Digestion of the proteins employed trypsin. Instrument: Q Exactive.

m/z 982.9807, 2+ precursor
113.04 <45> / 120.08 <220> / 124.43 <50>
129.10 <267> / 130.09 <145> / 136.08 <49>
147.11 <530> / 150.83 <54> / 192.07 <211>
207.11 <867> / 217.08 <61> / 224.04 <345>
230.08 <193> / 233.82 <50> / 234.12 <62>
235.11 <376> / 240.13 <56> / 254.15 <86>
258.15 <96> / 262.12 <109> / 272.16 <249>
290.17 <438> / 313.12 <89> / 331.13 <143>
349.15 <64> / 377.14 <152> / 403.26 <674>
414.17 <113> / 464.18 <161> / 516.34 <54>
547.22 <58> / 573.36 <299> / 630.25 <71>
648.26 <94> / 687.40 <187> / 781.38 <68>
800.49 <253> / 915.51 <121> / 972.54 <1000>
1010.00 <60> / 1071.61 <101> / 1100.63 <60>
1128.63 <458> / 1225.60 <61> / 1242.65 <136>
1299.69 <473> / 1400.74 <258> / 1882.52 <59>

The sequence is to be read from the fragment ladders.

Precursor at m/z 982.9807 and 2+, hence neutral mass 1963.947 Da.

Reading the y ions from the C-terminus, with water plus a proton (19.018) as the start:
y1 147.11: +128.09 = K
y2 290.17: +143.06 = E(+14.02)
y3 403.26: +113.09 = L/I
y4 516.34: +113.08 = L/I
y5 573.36: +57.02 = G
y6 687.40: +114.04 = N
y7 800.49: +113.09 = L/I
y8 915.51: +115.02 = D
y9 972.54: +57.03 = G
y10 1071.61: +99.07 = V
y11 1128.63: +57.02 = G
y13 1299.69: +171.06 = a gap consistent with G + N
y14 1400.74: +101.05 = T
Gap from the last y ion to MH+: 564.21 = an unassigned stretch

b ladder as read from the N-terminus, with a proton (1.007) as the base:
b2 235.11: +234.10 = a gap consistent with A + Y, or F + S, or H + P
b3 349.15: +114.04 = N
b4 464.18: +115.03 = D

The complement of y 1400.74 lies 101.04 from b 464.18: T

Reading, N- to C-terminus: <234.10>NDTT<171.06>GVGDLNGLLE(+14.02)K (unresolved stretches are given as masses). L is written for L/I.

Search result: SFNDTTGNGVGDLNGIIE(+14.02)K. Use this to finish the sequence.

Gap 234.10 -> SF (234.100)
Gap 171.06 -> GN (171.064)
The peptide's calculated mass is 1963.949 Da.

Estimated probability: 0.90
Fragment ions: 120.08 [immonium F], 129.10 [y1-H2O], 130.09 [y1-NH3], 147.11 [y1], 207.11 [a2], 217.08 [internal-DT], 230.08 [internal-ND], 234.12 [internal-FN-CO], 235.11 [b2], 262.12 [internal-FN], 272.16 [y2-H2O], 290.17 [y2], 313.12 [internal-NDT-H2O], 331.13 [internal-NDT], 349.15 [b3], 377.14 [internal-FND], 403.26 [y3], 464.18 [b4], 516.34 [y4], 547.22 [b5-H2O], 573.36 [y5], 648.26 [b6-H2O], 687.40 [y6], 800.49 [y7], 915.51 [y8], 972.54 [y9], 1071.61 [y10], 1128.63 [y11], 1299.69 [y13], 1400.74 [y14]